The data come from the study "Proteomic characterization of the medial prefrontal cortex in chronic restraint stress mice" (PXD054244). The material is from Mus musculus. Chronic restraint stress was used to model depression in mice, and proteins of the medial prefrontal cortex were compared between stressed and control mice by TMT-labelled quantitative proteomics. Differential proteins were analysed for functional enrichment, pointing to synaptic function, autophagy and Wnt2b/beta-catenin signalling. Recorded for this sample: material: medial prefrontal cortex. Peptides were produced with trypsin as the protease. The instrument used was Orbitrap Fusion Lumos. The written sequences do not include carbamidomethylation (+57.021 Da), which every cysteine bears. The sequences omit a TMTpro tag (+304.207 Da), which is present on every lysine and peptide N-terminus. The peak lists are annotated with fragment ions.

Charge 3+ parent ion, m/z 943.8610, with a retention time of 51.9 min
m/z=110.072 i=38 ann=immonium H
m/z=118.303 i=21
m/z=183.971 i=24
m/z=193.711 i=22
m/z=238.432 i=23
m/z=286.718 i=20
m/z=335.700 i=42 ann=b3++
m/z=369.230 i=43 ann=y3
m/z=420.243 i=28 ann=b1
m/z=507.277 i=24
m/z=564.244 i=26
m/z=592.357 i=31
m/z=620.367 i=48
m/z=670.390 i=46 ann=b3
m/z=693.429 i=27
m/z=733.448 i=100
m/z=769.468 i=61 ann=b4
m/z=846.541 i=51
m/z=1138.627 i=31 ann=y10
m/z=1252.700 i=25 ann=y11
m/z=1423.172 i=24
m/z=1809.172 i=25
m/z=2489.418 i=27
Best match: DLHVPIPAVAEMNPNVNVFVPPR (high)
Modified residues: only the fixed ones | Chemical formula: C123[13C]7H206N32[15N]2O34S | Monoisotopic mass: 2828.5332 Da | Precursor error: +9.9 ppm | Explained intensity: 39% | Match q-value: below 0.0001 | Source protein: Immunoglobulin heavy constant mu (Ighm, P01872) | Position in protein: 98-120 | Observed mass: 2828.561 Da | Residues whose order the peaks leave open: L2-H3, P5-M12, P14-V20, P21-R23